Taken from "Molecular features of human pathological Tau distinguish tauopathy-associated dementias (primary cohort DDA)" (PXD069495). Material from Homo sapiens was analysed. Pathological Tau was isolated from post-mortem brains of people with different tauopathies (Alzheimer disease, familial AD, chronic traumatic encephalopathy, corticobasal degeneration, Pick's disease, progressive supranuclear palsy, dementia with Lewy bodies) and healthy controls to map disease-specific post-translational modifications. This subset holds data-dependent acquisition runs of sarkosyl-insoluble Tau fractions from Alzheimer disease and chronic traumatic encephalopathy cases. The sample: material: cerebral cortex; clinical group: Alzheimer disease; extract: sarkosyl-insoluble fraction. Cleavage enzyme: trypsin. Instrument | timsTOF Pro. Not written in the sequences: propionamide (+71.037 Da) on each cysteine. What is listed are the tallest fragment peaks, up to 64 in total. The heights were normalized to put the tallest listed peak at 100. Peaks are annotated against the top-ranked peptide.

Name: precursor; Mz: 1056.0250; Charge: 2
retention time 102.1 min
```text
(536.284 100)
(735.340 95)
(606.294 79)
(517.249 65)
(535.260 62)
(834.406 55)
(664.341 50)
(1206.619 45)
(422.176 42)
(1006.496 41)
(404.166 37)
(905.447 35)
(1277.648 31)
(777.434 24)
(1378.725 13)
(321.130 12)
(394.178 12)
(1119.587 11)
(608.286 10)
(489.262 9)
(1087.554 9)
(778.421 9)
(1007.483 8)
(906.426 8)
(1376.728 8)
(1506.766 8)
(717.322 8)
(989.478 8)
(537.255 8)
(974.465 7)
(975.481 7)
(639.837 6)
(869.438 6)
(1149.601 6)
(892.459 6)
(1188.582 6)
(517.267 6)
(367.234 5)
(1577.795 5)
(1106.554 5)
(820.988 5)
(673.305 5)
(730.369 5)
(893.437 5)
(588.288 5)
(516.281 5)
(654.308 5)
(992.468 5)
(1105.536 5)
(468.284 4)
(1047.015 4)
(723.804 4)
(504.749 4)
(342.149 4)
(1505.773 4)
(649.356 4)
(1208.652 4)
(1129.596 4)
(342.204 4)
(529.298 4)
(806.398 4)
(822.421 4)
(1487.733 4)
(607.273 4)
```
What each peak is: y4 at 536.284 | b6 at 735.340 | b5 at 606.294 | b4-H2O at 517.249 | b4 at 535.260 | b7 at 834.406 | y5 at 664.341 | y10 at 1206.619 | b3 at 422.176 | y8 at 1006.496 | b3-H2O at 404.166 | b8 at 905.447 | y11 at 1277.648 | y6 at 777.434 | b2 at 321.130 | a3 at 394.178 | y9 at 1119.587 | b10-H2O at 1087.554 | y12 at 1376.728 | b6-H2O at 717.322 | y8-NH3 at 989.478 | b9-H2O at 974.465 | y7 at 892.459 | y10-H2O at 1188.582 | b5-H2O at 588.288 | b9 at 992.468 | prec-H2O^2 at 1047.015 | y13 at 1505.773 | y13-H2O at 1487.733
Shortlist:
  [+42.0106]-MFTLAEVASLNDIQPTYR 99%
Elemental formula: C94H147N23O30S
Calculated mass: 2110.0405 Da
Mass error: -2.4 ppm
Bonds covered: 13 of 17
Protein match: Volume-regulated anion channel subunit LRRC8D (LRRC8D, Q7L1W4)